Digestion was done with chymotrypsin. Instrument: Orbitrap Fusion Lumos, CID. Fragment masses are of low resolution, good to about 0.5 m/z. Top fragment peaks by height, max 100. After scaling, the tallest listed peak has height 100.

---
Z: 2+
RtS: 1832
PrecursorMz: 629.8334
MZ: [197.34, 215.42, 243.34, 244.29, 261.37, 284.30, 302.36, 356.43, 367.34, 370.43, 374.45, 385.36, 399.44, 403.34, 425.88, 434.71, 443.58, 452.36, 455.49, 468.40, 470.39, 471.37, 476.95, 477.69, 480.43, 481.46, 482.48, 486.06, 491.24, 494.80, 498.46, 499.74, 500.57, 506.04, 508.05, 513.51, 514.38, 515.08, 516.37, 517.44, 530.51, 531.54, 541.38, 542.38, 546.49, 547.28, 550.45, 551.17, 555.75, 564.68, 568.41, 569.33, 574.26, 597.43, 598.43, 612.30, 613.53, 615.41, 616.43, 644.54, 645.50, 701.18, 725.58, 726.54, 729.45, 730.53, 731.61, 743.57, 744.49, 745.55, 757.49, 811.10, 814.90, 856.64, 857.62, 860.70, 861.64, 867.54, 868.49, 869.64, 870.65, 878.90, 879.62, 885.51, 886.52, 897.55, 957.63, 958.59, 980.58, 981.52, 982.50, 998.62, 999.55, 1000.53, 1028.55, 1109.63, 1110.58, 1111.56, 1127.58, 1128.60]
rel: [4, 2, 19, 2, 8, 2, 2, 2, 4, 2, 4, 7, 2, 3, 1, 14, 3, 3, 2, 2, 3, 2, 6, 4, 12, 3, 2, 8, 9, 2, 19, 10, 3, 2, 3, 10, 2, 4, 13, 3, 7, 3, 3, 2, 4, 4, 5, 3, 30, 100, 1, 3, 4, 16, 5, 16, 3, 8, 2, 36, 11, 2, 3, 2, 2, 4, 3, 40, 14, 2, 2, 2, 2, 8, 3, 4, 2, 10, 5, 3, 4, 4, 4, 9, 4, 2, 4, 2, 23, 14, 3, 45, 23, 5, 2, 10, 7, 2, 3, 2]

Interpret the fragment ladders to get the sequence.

The neutral mass calculated from the precursor m/z 629.8334 and charge 2+ is 1257.652 Da.

y series, reading in from the C-terminus, initial value water plus a proton (19.018):
y2 261.37: +242.35 = a gap, perhaps E + L/I, or K/Q + N
y3 374.45: +113.08 = L/I
y4 530.51: +156.06 = R
y5 644.54: +114.03 = N
y6 743.57: +99.03 = V
y7 856.64: +113.07 = L/I
y8 957.63: +100.99 = T
Interval from the last y ion to the full peptide (MH+): 301.03 = a gap, perhaps D + W

b ions, from the N-terminus, starting at a proton (1.007):
b ion 403.34: +402.33 = a gap (residues unknown)
b ion 516.37: +113.03 = L/I
b ion 615.41: +99.04 = V
b ion 729.45: +114.04 = N
b ion 885.51: +156.06 = R
b ion 998.62: +113.11 = L/I
b ion 1127.58: +128.96 = E
Last b ion to MH+ minus water: 113.07 = L/I

Sequence with mass gaps: [301.03 Da]TLVNRLEL. Read L as L or I.

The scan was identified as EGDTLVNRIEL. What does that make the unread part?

Gap 301.03 -> EGD (301.091)
The whole peptide comes to 1257.656 Da, against 1257.652 measured.

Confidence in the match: 99%
Marked peaks: y2-H2O = 243.34; y2 = 261.37; y3 = 374.45; b4 = 403.34; b5-H2O = 498.46; b5 = 516.37; b5 isotope = 517.44; y4 = 530.51; y4 isotope = 531.54; b10++ = 564.68; b6-H2O = 597.43; b6-H2O isotope = 598.43; b6 = 615.41; b6 isotope = 616.43; y5 = 644.54; y5 isotope = 645.50; y6-H2O = 725.58; b7 = 729.45; y6 = 743.57; y6 isotope = 744.49; y7 = 856.64; b8-H2O = 867.54; b8 = 885.51; b8 isotope = 886.52; y8 = 957.63; y8 isotope = 958.59; b9-H2O = 980.58; b9-H2O isotope = 981.52; b9 = 998.62; b9 isotope = 999.55; b10-H2O = 1109.63; b10 = 1127.58; b10 isotope = 1128.60